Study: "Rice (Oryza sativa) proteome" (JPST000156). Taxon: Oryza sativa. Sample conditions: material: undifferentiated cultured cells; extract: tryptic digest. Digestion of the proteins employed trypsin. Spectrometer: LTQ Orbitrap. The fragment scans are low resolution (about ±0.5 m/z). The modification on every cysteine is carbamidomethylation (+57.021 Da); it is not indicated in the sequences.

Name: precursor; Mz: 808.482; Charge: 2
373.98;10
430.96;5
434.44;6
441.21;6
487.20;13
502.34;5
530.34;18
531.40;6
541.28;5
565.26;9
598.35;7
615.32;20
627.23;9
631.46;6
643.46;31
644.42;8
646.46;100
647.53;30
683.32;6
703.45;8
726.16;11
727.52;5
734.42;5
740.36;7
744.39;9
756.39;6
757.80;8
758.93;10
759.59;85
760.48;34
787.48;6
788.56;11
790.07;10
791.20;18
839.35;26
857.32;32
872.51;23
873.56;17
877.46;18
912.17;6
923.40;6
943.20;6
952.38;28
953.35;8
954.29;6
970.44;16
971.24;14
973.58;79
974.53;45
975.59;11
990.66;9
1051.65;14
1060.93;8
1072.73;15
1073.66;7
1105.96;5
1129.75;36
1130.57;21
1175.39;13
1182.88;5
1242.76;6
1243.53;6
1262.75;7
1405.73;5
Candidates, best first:
1. LPYLGVTILPVQFR - 0.99
Formula: C79H126N18O18; Calculated mass: 1614.9497 Da; Bond coverage: 8 of 13; Measured neutral mass: 1614.949 Da; Residues whose order the peaks leave open: L1-P2, P10-R14
Fragment ions: {"b4": 487.20, "y10++": 565.26, "a6": 615.32, "b6": 643.46, "b6 isotope": 644.42, "y5": 646.46, "y5 isotope": 647.53, "y12++": 703.45, "b7": 744.39, "y6": 759.59, "y6 isotope": 760.48, "b8": 857.32, "y7": 872.51, "b9": 970.44, "y8": 973.58, "y8 isotope": 974.53, "y9": 1072.73, "y9 isotope": 1073.66, "y10": 1129.75, "y10 isotope": 1130.57, "y11": 1242.76, "y12": 1405.73}